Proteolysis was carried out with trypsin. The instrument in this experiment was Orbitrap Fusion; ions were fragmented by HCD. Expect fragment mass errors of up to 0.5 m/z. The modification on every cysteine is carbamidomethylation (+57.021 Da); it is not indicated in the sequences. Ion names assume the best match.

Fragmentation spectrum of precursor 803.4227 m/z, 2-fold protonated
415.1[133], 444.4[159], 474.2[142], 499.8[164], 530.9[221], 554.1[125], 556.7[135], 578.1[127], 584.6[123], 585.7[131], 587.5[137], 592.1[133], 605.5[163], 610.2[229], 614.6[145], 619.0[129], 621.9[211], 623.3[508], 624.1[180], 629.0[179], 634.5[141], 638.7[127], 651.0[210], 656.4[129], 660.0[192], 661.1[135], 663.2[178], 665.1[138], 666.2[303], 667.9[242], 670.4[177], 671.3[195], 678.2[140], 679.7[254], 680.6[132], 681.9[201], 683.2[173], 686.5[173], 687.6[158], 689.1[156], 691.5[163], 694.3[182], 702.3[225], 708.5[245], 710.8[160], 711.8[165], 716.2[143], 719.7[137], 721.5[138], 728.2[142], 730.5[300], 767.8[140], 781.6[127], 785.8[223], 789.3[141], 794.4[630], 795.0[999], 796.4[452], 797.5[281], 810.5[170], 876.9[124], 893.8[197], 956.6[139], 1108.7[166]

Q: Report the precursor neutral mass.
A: Neutral mass = 2 × (m/z − 1.00728) = 1604.831 Da.

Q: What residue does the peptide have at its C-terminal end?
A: K = lysine.

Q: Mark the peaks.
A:
ion	m/z
precursor-H2O 2+	794.4
b12 2+	623.3
b7	796.4
b14 2+	730.5
b7 isotope	797.5
b6-H2O	663.2
y8	810.5
y6	656.4

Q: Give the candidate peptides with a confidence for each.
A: GQPIREDGPASHLTK (near certain, 98%)